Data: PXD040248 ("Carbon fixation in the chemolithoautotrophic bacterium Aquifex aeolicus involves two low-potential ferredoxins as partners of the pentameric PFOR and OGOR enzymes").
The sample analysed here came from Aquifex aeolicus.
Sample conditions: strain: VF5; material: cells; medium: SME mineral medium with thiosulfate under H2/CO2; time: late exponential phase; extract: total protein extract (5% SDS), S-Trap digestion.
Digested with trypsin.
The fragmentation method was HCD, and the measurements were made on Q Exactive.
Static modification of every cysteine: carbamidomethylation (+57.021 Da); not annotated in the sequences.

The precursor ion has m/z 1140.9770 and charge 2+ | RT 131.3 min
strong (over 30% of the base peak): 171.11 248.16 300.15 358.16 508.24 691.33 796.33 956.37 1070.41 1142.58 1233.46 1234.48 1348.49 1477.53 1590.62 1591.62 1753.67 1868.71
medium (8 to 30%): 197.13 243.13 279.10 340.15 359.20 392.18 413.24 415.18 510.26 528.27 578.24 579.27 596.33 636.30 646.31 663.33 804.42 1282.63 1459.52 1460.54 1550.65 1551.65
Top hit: GLELDYLEDYNCCGAMETK
Reliability: 99%
Alternatives: nothing close
Chemical formula: C95H145N23O36S3
Calculated mass: 2279.9385 Da
Precursor mass error: +0.4 ppm
Matched intensity: 82%
Backbone bonds with an ion: 15 of 18
Protein's organism: Aquifex aeolicus
What each peak is:
- b2, 171.11
- LE internal, 243.13
- y2, 248.16
- DY internal, 279.10
- b3, 300.15
- ELD-H2O internal, 340.15
- ELD internal, 358.16
- y3-H2O, 359.20
- LDY internal, 392.18
- b4, 413.24
- y4, 508.24
- b5-H2O, 510.26
- b5, 528.27
- y5, 579.27
- y6, 636.30
- a6, 663.33
- b6, 691.33
- y7, 796.33
- b7, 804.42
- y8, 956.37
- y9, 1070.41
- y10, 1233.46
- y11, 1348.49
- y12-H2O, 1459.52
- y12-NH3, 1460.54
- y12, 1477.53
- y13, 1590.62
- y13 13C, 1591.62
- y14, 1753.67
- y15, 1868.71